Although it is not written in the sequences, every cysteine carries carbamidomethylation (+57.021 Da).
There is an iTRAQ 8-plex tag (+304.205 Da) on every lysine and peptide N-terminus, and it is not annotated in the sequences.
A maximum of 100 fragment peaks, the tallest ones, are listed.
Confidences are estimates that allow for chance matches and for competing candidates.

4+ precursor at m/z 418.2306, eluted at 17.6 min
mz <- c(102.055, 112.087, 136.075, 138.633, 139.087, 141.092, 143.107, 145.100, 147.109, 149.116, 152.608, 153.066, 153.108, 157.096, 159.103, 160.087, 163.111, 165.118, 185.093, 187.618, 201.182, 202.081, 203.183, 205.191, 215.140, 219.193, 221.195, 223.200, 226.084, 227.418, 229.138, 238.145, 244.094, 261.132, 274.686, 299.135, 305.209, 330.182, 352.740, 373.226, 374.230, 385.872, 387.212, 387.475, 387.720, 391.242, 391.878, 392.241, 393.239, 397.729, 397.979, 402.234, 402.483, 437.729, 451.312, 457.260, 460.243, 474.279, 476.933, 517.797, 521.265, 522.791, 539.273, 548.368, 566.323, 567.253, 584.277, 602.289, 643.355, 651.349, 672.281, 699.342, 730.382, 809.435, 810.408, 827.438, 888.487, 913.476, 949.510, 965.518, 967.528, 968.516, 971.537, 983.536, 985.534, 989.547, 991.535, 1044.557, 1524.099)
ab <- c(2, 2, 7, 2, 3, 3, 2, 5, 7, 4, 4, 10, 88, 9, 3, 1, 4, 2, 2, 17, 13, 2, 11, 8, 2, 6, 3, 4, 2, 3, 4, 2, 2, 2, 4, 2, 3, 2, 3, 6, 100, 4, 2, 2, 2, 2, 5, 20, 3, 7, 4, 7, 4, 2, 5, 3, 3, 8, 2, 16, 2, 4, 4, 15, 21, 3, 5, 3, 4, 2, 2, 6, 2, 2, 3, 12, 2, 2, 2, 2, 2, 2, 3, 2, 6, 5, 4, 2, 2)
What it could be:
  SM(ox)PSNERPK, probability 0.99
Monoisotopic mass: 1668.9079 Da; Error: -8.7 ppm; Share of listed intensity explained: 20%; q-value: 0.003; Precursor neutral mass: 1668.893 Da; Residues whose order the peaks leave open: N5-E6
Identified fragments: Imm-E = 102.055; Imm-R-NH3 = 112.087; y2++ = 274.686; intact tag = 305.209; y3++ = 352.740; b1+ = 392.241; p-CH4SO++++ = 402.234; p-CH4SO++++ 13C = 402.483; y1+ = 451.312; y5++ = 474.279; y6++ = 517.797; b2-H2O+ = 521.265; b2+ = 539.273; y2+ = 548.368; y7++ = 566.323

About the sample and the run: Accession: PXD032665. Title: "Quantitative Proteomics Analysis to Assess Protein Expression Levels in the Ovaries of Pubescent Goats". The sample is from Capra hircus. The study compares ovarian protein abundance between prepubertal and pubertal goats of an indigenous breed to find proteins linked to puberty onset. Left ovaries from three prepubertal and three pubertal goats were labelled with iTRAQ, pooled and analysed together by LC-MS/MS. Recorded for this sample: strain: Anhui white goat; material: ovary; itraq mix: prepubertal and pubertal ovaries. For digestion, trypsin was used. Tandem mass spectra were obtained on Q Exactive HF.